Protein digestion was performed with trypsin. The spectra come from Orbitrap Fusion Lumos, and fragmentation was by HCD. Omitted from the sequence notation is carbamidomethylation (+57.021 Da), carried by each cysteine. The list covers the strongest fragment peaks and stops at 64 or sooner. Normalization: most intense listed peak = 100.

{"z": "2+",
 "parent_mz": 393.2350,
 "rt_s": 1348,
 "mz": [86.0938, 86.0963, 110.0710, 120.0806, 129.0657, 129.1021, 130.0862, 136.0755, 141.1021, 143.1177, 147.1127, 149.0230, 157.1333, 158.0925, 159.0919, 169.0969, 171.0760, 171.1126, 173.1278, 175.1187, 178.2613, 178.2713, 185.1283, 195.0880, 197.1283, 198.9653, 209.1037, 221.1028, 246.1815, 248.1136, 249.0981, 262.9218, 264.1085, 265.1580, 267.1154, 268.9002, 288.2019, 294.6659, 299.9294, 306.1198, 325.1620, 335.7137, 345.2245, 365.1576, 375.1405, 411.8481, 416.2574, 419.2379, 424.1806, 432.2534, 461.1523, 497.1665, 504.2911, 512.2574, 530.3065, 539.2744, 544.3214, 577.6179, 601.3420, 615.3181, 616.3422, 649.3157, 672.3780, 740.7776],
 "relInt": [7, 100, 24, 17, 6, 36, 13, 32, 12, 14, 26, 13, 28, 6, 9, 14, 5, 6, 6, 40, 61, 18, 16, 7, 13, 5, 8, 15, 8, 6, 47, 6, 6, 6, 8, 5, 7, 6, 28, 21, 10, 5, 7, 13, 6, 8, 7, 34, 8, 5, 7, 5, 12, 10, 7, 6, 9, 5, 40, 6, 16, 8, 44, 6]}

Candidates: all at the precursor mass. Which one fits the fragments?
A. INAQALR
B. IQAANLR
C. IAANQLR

(C)
Series b and y, matched ions: 3 for A, 4 for B and 7 for C.

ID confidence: 99%
Explained peaks: 86.0963 -> Imm-L/I, 157.1333 -> a2, 158.0925 -> y1-NH3, 175.1187 -> y1, 185.1283 -> b2, 288.2019 -> y2, 416.2574 -> y3, 530.3065 -> y4, 601.3420 -> y5, 672.3780 -> y6